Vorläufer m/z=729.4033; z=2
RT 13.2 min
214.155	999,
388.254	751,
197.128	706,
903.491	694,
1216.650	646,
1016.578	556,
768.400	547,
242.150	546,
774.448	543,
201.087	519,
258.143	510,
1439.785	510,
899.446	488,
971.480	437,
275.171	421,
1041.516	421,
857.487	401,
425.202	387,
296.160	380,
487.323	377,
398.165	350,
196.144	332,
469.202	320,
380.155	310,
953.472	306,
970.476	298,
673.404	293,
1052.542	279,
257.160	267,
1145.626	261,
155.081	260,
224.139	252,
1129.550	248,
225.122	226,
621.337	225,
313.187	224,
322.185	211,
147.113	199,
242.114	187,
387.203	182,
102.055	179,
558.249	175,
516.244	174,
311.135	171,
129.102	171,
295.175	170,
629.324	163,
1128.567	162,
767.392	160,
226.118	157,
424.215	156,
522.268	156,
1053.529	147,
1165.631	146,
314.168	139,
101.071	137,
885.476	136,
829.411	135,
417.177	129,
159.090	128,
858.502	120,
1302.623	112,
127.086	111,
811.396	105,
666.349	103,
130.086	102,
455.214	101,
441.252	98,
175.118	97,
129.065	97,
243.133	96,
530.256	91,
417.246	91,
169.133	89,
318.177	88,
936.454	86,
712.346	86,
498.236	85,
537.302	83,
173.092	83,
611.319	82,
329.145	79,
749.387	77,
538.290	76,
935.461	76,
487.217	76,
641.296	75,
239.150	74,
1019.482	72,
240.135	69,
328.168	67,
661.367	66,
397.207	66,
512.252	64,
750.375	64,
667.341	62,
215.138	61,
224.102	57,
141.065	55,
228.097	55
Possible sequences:
1. QLAELETWVIQK [99%]
Mods: none
Molecular formula: C67H108N16O20
Theoretical neutral mass: 1456.7926 Da
Intensity explained: 58%
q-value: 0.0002
Measured neutral mass: 1456.792 Da
Order taken from the database: Q1-L2
Assignments:
* 101.071 = a1
* 102.055 = imm E
* 129.102 = y1-18
* 130.086 = y1-17
* 147.113 = y1
* 159.090 = imm W
* 173.092 = internal AE-28
* 201.087 = internal AE
* 214.155 = a2
* 215.138 = internal EL-28
* 224.139 = b2-18
* 225.122 = b2-17
* 242.150 = b2
* 243.133 = internal EL
* 257.160 = y2-18
* 258.143 = y2-17
* 275.171 = y2
* 295.175 = b3-18
* 296.160 = b3-17
* 313.187 = b3
* 314.168 = internal LAE
* 387.203 = internal TWV
* 388.254 = y3
* 417.177 = internal ETW
* 424.215 = b4-18
* 425.202 = b4-17
* 487.323 = y4
* 516.244 = internal ETWV
* 530.256 = internal LETW
* 537.302 = b5-18
* 538.290 = b5-17
* 666.349 = b6-18
* 673.404 = y5
* 767.392 = b7-18
* 774.448 = y6
* 885.476 = y7-18
* 903.491 = y7
* 953.472 = b8-18
* 971.480 = b8
* 1016.578 = y8
* 1052.542 = b9-18
* 1053.529 = b9-17
* 1145.626 = y9
* 1165.631 = b10-18
* 1216.650 = y10

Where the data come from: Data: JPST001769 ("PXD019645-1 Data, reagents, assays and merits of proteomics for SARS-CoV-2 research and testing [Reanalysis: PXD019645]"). Digestion protease: trypsin. Spectrometer: Orbitrap Fusion Lumos.